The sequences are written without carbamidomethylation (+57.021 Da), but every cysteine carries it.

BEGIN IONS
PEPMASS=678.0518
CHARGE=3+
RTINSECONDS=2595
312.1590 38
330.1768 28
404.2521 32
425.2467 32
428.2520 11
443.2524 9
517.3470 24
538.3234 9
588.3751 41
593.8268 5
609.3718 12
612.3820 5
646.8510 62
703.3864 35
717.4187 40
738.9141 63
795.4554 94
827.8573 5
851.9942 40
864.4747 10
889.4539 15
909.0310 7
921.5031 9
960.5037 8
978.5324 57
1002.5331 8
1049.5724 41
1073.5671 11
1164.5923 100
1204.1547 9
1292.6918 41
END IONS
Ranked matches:
#1 ESLLLALKDAGGFEALVTGK 99%
Modifications: none
Calculated mass: 2031.1252 Da
Matched intensity: 86%
Backbone bonds with an ion: 13 of 19
Neutral mass: 2031.134 Da
Fragment assignments: y12 at 1164.5923 | y16++ at 795.4554 | y15++ at 738.9141 | y13++ at 646.8510 | y10 at 978.5324 | y6 at 588.3751 | y13 at 1292.6918 | y11 at 1049.5724 | y17++ at 851.9942 | y7 at 717.4187 | b3-H2O at 312.1590 | y14++ at 703.3864 | y4 at 404.2521 | b4-H2O at 425.2467 | b6-H2O at 609.3718 | int. ALKD at 428.2520 | y8 at 864.4747 | b4 at 443.2524 | b5-H2O at 538.3234 | y9 at 921.5031

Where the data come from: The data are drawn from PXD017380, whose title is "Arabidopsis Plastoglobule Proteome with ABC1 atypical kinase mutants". The sample under study is from Arabidopsis thaliana. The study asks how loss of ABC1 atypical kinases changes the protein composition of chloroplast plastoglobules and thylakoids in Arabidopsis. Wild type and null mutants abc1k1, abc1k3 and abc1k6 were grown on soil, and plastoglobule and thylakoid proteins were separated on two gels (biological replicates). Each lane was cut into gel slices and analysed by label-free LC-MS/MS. Recorded for this sample: strain: Col-0; time: 2.5 weeks growth; medium: soil, 16 hour photoperiod. Protease used: trypsin. Data were collected on Q Exactive.